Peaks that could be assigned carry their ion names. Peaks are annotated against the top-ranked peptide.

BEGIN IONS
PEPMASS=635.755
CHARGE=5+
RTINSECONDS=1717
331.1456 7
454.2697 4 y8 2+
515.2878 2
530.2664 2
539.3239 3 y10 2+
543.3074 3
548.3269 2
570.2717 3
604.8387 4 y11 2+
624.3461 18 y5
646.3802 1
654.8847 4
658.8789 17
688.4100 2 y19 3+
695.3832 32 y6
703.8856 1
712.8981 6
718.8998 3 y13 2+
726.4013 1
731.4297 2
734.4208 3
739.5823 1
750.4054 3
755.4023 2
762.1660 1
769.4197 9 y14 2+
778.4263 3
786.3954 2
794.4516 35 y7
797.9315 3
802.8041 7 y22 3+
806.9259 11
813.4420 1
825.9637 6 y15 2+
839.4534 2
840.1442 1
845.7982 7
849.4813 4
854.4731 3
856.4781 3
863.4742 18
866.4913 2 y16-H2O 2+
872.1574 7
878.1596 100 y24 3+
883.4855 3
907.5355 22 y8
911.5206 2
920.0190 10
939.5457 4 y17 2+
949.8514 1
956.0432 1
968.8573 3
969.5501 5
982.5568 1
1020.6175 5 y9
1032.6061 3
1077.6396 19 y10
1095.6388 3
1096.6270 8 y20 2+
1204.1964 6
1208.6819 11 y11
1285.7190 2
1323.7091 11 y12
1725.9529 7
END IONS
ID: IASGDVPETIEGKKVITLDMGLLVAGTKYR (prob. 0.99)
PTMs: none
Calculated mass: 3173.7370 Da
Explained intensity: 63%
Cleavages seen: 16 of 29
Protein's organism: Arabidopsis thaliana
Order not fixed by the main ion series: I1-V6, P7-E8, T9-I10, G12-K13, K14-V15, G26-R30

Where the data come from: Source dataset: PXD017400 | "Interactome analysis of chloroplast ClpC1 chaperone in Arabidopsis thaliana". The analysed material came from Arabidopsis thaliana. Conditions of this sample: material: rosette leaf, StrepTactin affinity eluate. Proteins were cut into peptides with trypsin. Which instrument? Q Exactive.